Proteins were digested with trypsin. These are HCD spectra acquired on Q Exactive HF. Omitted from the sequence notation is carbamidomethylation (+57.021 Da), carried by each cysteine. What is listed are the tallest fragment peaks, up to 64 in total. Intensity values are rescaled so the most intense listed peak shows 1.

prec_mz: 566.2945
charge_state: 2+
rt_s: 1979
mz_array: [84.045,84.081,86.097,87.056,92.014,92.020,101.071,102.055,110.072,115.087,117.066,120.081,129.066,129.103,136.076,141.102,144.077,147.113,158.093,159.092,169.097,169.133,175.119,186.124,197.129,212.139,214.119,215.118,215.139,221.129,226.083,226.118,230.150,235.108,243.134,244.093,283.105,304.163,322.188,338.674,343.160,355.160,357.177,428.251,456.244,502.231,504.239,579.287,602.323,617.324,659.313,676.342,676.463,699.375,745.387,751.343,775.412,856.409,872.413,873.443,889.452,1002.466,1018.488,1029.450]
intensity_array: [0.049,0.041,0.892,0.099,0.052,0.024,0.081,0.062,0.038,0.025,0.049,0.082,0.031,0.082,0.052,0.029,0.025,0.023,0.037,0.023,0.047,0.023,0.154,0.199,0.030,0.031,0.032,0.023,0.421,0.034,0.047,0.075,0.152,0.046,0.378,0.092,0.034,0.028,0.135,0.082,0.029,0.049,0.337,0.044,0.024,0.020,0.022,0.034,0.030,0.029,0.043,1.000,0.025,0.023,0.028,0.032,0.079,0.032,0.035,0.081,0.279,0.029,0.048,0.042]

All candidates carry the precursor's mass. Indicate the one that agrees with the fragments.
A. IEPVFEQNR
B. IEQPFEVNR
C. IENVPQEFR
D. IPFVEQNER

Final answer: C, IENVPQEFR. The counts of b and y ions that match are 4 for A, 4 for B, 11 for C and 3 for D.

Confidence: confident
Peaks accounted for: 84.045 E-H2O immonium, 86.097 L/I immonium, 87.056 N immonium, 101.071 Q immonium, 102.055 E immonium, 120.081 F immonium, 158.093 y1-NH3, 169.133 VP-CO internal, 175.119 y1, 186.124 NV-CO internal, 197.129 VP internal, 214.119 NV internal, 215.139 a2, 226.083 EN-H2O internal, 226.118 PQ internal, 243.134 b2, 244.093 EN internal, 322.188 y2, 338.674 y5++, 343.160 ENV internal, 355.160 PQE internal, 357.177 b3, 428.251 a4, 456.244 b4, 502.231 PQEF internal, 579.287 y4, 659.313 y5-NH3, 676.342 y5, 775.412 y6, 889.452 y7, 1018.488 y8